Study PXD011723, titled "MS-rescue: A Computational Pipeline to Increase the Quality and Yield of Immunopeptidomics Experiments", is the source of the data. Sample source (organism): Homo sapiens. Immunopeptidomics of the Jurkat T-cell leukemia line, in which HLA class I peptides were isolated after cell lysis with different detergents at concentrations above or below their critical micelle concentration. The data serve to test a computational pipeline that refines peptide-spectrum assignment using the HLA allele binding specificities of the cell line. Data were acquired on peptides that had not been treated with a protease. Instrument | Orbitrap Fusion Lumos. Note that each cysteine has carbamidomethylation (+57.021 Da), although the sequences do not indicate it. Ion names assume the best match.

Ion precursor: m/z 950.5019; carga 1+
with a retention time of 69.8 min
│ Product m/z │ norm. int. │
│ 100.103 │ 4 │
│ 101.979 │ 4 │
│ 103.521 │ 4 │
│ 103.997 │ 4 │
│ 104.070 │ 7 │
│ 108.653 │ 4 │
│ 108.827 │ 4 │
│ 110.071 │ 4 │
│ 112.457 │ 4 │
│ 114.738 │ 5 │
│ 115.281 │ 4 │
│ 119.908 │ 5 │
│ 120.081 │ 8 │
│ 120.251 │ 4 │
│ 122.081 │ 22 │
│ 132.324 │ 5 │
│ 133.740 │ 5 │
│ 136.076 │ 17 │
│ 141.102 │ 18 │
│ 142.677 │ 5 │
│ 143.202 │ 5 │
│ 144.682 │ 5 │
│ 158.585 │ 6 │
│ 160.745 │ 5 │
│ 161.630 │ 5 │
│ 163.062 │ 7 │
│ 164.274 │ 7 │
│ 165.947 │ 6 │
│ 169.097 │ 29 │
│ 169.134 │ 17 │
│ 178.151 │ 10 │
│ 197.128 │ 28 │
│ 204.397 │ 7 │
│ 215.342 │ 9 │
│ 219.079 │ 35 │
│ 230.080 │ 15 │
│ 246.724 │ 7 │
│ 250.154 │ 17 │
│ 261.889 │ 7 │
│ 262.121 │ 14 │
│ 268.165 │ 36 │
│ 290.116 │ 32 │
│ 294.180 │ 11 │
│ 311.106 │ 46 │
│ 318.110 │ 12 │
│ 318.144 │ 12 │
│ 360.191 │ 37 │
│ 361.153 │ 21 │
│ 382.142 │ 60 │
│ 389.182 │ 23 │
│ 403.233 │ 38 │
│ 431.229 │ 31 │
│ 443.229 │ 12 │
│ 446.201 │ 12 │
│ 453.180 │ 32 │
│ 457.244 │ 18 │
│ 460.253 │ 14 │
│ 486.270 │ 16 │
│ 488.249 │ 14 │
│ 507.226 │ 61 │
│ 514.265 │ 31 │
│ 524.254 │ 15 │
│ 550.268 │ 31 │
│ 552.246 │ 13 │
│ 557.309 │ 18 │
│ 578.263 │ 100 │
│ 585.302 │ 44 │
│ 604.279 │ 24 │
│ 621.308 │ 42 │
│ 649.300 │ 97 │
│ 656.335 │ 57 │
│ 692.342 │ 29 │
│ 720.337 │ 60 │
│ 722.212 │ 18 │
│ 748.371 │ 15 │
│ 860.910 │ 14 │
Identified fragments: 578.263 b(5), 649.300 b(6), 507.226 int(PVYM[Oxidation]), 382.142 int(YM[Oxidation]A), 720.337 b(7), 656.335 b(7)-64, 585.302 b(6)-64, 621.308 a(6), 403.233 a(4), 360.191 int(PVY), 268.165 b(3), 290.116 int(M[Oxidation]AA), 453.180 int(YM[Oxidation]AA), 431.229 b(4), 550.268 a(5), 514.265 b(5)-64, 169.097 b(2), 692.342 a(7), 389.182 int(M[Oxidation]AAV), 141.102 a(2), 136.076 imm. Y
Rank 1: APVYM[Oxidation]AAVL (0.90); or APVYM[Oxidation]AAVI (0.10)
Mass alone cannot separate the I and L versions.
Precursor mass error: +0.4 ppm
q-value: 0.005
Neutral mass: 949.495 Da
Order taken from the database: A1-P2, V8-L9